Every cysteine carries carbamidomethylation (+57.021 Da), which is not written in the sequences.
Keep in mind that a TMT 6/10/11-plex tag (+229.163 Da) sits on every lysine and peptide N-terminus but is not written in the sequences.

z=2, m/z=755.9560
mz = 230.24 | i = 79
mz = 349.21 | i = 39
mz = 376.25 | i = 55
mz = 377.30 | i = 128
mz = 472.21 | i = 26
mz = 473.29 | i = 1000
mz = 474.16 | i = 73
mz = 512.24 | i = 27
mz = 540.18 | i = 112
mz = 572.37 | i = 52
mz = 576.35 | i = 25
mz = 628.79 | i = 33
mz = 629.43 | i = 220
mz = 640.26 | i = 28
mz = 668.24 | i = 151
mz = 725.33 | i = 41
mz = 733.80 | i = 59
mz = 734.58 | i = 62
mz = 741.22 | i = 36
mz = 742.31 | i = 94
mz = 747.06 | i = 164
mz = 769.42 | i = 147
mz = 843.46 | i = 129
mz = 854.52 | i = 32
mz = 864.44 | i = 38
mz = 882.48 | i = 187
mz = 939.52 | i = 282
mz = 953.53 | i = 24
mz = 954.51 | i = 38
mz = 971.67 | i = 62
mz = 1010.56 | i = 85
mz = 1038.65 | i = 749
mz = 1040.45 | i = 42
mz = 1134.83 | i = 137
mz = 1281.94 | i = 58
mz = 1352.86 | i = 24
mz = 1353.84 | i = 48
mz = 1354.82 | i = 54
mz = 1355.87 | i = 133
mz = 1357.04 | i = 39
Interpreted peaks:
376.25,y(1)
473.29,y(2)
572.37,y(3)
629.43,y(4)
742.31,y(5)
843.46,y(6)
971.67,y(7)
1134.83,y(8)
377.30,b(1)
540.18,b(2)
668.24,b(3)
769.42,b(4)
882.48,b(5)
939.52,b(6)
1038.65,b(7)
725.33,y(5)-NH3
953.53,y(7)-H2O
954.51,y(7)-NH3
864.44,b(5)-H2O
349.21,a(1)
512.24,a(2)
640.26,a(3)
854.52,a(5)
1010.56,a(7)
747.06,precursor-H2O^2+
474.16,y(2) isotope
Match: FYQTLGVPK
Match confidence: very strong, 99%
Mods: only the fixed ones
Precursor error: +0.9 ppm
Bond coverage: 8 of 8
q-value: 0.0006
From protein: DnaJ subfamily A member 2 (PAPYR_431, A0ABQ8UVP4)
Protein's organism: Paratrimastix pyriformis
Order not shown by the fragments: none

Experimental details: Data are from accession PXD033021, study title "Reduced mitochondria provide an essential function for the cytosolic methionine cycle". The biological material was derived from Paratrimastix pyriformis. Experimental condition: material: cells; tmt channels: differential centrifugation subcellular fractions (LOPIT). The protein sample was treated with trypsin for digestion. Setup: Orbitrap Fusion, CID. Expect fragment mass errors of up to 0.5 m/z.